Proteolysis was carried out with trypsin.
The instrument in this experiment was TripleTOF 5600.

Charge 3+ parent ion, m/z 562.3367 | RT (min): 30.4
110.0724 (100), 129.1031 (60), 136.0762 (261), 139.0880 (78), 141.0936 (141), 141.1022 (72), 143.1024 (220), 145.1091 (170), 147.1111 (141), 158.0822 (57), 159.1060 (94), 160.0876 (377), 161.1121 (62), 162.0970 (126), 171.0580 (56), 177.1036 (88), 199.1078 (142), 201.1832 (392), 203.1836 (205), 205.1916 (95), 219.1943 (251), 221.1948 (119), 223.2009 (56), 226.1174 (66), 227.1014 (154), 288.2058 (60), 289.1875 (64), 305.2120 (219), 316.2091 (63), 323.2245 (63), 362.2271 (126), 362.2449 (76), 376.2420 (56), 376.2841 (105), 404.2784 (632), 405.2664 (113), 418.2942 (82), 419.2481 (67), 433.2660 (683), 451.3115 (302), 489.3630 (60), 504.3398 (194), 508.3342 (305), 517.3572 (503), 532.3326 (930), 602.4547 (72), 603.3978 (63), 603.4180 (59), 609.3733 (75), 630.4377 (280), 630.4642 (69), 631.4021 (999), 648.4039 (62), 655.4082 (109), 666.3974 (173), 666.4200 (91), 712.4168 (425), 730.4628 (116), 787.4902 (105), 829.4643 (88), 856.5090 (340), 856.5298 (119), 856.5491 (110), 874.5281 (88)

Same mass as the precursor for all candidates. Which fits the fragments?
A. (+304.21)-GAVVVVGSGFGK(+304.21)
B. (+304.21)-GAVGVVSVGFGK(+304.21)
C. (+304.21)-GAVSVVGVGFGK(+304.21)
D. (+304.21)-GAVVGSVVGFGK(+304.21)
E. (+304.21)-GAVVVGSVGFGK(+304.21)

Answer: E

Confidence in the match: 0.99
Annotated peaks:
y1 +K(+304.21)	451.3115
y2 +G	508.3342
y3 +F	655.4082
y4 +G	712.4168
b1 +(+304.21)-G	362.2271
b2 +A	433.2660
b3 +V	532.3326
b4 +V	631.4021
b5 +V	730.4628
b6 +G	787.4902
b7 +S	874.5281
b7-H2O	856.5090
a2	405.2664
a3	504.3398